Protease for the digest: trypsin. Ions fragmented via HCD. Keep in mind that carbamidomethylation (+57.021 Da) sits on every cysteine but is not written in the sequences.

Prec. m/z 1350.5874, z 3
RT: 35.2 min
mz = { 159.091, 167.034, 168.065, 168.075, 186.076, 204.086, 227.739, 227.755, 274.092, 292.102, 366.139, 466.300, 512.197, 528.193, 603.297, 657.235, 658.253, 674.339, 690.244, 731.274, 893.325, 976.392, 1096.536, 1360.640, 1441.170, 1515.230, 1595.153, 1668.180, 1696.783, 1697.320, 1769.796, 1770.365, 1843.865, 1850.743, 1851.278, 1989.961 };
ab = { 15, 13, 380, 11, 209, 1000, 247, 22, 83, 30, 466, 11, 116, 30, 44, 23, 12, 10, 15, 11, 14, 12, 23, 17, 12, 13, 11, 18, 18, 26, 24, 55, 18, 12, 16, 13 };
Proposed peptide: unknown
Observed mass: 4048.740 Da